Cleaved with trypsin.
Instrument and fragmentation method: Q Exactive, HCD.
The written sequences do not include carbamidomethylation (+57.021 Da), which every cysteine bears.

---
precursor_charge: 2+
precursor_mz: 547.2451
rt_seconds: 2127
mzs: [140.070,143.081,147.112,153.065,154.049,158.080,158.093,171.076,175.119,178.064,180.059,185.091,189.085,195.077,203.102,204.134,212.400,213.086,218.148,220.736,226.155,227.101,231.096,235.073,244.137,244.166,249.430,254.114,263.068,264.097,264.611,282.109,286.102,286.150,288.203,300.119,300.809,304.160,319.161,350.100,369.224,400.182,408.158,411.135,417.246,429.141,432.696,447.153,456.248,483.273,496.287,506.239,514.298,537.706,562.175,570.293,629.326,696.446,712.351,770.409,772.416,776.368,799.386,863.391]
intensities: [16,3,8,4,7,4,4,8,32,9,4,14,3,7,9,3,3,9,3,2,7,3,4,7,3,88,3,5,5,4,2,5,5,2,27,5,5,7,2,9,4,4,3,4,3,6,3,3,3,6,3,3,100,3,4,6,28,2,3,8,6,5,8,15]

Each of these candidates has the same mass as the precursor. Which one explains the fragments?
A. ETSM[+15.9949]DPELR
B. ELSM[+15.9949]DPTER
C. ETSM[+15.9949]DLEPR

The answer is A, ETSM[+15.9949]DPELR. Matched b and y ions: 8 for A, 2 for B and 6 for C.

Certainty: 99%
Marked peaks:
y1-17 158.09
int TS-18 171.08
y1 175.12
int TS 189.09
a2 203.10
b2-18 213.09
int PE 227.10
b2 231.10
int SM[+15.9949] 235.07
int M[+15.9949]D 263.07
y2 288.20
b3-18 300.12
int SM[+15.9949]D 350.10
y3 417.25
b4-18 447.15
y4-18 496.29
y4 514.30
b5-18 562.18
y5 629.33
y6 776.37
y7 863.39